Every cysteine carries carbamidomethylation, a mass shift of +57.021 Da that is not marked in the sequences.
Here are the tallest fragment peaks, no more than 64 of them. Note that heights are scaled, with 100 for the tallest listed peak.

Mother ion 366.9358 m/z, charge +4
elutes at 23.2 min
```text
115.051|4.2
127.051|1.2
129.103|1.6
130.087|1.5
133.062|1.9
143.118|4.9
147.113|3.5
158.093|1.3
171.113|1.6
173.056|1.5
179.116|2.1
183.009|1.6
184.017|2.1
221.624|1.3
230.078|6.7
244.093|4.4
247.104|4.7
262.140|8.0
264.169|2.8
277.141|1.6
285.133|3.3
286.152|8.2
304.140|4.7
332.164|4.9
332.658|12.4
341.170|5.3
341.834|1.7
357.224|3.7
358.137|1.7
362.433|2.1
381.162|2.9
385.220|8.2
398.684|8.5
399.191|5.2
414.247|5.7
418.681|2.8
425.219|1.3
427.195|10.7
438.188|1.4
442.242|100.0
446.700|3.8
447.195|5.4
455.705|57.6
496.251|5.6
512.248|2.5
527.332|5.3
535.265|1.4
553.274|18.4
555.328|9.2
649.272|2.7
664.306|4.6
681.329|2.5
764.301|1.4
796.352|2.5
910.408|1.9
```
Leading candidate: REVGIGGDQGPHDK
Reliability: high
Close rivals: none
Modified residues: none
Molecular formula: C60H97N21O22
Protein match: DNA-binding protein RFX5 (RFX5, P48382)
Species: Homo sapiens
Residues whose order the peaks leave open: R1-E2, P11-H12
Fragment matches: y1 (147.113); y2 (262.140); y4 (496.251); y5 (553.274); y5(2+) (277.141); y6 (681.329); y6(2+) (341.170); y7(2+) (398.684); y8(2+) (427.195); y8(3+) (285.133); y9 (910.408); y9(2+) (455.705); y9(3+) (304.140); y10(2+) (512.248); y10(3+) (341.834); b2 (286.152); b3 (385.220); b4 (442.242); b4(2+) (221.624); b5 (555.328); y1-H2O (129.103); y1-NH3 (130.087); y5-H2O (535.265); y6-NH3 (664.306); y6-H2O(2+) (332.164); y6-NH3(2+) (332.658); y8-NH3(2+) (418.681); y9-H2O(2+) (446.700); y9-NH3(2+) (447.195); b4-NH3 (425.219); a3 (357.224); a4 (414.247); a5 (527.332); prec-H2O(4+) (362.433); internal-GG (115.051); internal-GI-CO (143.118); internal-GI (171.113); internal-GD (173.056); internal-GGD (230.078); internal-DQ (244.093); internal-GGDQ (358.137)

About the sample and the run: The sample comes from Homo sapiens. Dissociation method: HCD.